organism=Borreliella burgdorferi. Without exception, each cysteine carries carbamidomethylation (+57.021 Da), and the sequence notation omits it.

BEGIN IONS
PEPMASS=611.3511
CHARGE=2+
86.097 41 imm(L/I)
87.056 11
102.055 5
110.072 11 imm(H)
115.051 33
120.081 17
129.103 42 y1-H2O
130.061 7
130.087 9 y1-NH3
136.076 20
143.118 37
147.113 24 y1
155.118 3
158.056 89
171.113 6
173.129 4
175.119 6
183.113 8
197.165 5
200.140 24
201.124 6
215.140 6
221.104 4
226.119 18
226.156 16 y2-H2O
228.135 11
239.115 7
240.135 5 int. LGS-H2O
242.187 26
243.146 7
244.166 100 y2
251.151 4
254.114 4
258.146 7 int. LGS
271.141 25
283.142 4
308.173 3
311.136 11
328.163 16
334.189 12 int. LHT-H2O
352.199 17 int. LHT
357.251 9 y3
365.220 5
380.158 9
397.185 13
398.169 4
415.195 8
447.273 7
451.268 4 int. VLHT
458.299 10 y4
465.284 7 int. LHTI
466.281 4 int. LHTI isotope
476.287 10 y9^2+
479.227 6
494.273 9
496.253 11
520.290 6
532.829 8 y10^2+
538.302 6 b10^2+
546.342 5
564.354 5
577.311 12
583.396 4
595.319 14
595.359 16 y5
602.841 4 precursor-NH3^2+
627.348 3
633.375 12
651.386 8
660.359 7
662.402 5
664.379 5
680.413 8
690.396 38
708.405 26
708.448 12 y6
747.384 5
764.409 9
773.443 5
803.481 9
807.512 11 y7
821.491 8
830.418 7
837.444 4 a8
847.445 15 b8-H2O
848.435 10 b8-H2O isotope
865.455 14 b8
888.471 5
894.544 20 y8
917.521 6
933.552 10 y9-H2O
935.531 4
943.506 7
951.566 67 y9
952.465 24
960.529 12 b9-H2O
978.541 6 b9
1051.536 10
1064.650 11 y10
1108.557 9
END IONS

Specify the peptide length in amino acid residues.
Peptide length = 11 residues.

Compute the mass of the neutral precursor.
With 1.00728 as the proton mass, (m/z − 1.00728) × 2 = 1220.688 Da.

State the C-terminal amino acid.
K, that is, lysine.

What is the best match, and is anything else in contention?
[Acetyl]-N[Deamidated]LGSVLHTIPK
ID confidence: fairly high

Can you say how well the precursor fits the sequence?
The error is +9.1 ppm, given a calculated m/z of 611.3455.

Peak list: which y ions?
y1, y2, y3, y4, y5, y6, y7, y8, y9 and y10.